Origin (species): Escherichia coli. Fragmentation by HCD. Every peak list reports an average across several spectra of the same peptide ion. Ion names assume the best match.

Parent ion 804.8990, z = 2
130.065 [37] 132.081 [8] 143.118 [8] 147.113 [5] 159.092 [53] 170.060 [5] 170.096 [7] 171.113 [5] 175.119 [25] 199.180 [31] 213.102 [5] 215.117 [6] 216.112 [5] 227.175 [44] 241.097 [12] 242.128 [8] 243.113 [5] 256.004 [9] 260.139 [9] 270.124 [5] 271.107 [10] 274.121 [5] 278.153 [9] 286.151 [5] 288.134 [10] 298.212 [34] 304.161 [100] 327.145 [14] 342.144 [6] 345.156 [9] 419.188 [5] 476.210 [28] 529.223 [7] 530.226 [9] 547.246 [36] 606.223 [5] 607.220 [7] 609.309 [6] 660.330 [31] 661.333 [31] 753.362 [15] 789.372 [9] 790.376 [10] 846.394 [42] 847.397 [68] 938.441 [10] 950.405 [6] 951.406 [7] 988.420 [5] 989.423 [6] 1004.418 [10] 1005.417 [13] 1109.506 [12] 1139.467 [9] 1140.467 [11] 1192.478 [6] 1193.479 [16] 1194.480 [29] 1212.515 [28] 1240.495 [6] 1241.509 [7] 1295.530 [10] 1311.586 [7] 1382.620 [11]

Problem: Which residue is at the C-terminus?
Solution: K (lysine).

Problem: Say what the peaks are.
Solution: y1 (147.113) | y2 (278.153) | y5 (609.309) | y7 (753.362) | y9 (938.441) | y11 (1109.506) | y12 (1212.515) | y13 (1311.586) | y14 (1382.620) | b2 (227.175) | b3 (298.212) | y2-H2O (260.139) | a2 (199.180) | int GQG (243.113) | int AVC (274.121)

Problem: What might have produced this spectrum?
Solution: ILAVCGNGQGSSMIMK (0.99)

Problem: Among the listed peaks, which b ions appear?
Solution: b2 and b3.